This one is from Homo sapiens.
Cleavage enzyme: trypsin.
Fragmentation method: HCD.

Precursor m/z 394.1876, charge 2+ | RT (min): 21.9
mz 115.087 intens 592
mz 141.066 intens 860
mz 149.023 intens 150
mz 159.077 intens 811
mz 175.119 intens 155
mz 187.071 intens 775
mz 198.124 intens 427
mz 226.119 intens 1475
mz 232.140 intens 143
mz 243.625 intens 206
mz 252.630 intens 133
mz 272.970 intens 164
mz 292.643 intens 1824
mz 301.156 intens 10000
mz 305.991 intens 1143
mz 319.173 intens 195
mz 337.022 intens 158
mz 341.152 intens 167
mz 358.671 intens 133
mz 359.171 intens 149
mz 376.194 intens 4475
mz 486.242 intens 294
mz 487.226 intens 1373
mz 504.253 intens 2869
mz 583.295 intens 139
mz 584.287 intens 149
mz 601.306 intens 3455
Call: ADPQGSGR
Match confidence: very high
Molecular formula: C30H50N12O13
Calculated mass: 786.3620 Da
Error: -1.8 ppm
Backbone bonds with an ion: 7 of 7
Species: Homo sapiens
Observed mass: 786.361 Da
Annotated peaks: y1 at 175.119; y2 at 232.140; y3 at 319.173; y4 at 376.194; y5 at 504.253; y5^2+ at 252.630; y6 at 601.306; y6^2+ at 301.156; y7^2+ at 358.671; b2 at 187.071; y4-NH3 at 359.171; y5-H2O at 486.242; y5-NH3 at 487.226; y5-H2O^2+ at 243.625; y6-H2O at 583.295; y6-NH3^2+ at 292.643; a2 at 159.077; PQ-CO internal at 198.124; PQ internal at 226.119